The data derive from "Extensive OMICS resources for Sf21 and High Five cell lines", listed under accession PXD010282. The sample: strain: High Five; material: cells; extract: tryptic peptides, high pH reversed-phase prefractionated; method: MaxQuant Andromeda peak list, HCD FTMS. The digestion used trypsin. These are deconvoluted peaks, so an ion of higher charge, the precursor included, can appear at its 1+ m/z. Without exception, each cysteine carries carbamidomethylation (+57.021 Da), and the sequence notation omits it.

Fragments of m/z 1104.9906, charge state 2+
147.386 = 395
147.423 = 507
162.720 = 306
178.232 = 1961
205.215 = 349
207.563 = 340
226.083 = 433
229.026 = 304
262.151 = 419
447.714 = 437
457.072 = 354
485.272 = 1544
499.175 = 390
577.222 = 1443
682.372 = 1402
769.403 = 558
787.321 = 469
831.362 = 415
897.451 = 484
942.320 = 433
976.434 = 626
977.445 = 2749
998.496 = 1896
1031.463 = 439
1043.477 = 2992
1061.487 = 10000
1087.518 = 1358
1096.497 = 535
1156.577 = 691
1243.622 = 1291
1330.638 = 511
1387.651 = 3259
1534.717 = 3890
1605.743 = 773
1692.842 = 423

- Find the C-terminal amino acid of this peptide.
  Residue: arginine (R).

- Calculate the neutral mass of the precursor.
  2207.967 Da, the result of (m/z minus 1.00728) times 2.

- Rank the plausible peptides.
  #1 ENSADSAFGSSSATGASPVSHSR 99%

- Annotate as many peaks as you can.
  m/z 226.083: b_2-H2O
m/z 262.151: y_2
m/z 499.175: b_5-H2O
m/z 682.372: y_6
m/z 769.403: y_7
m/z 897.451: y_9
m/z 998.496: y_10
m/z 1031.463: y_22-H2O^2
m/z 1096.497: precursor-NH3^2
m/z 1156.577: y_12
m/z 1243.622: y_13
m/z 1330.638: y_14
m/z 1387.651: y_15
m/z 1534.717: y_16
m/z 1605.743: y_17

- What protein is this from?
  Transcriptional coactivator YAP1 isoform X1 (LOC118278180, A0A9R0ERE6, Spodoptera frugiperda), residues 72 to 94 (shared; other genes: 2).

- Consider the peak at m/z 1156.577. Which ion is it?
  m/z 1156.577 is identified as y_12, representing the last 12 residues (SATGASPVSHSR), charge 1+.

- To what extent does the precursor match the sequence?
  Theoretical m/z = 1104.9912, thus error = -0.6 ppm.

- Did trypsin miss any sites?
  Missed cleavages: none.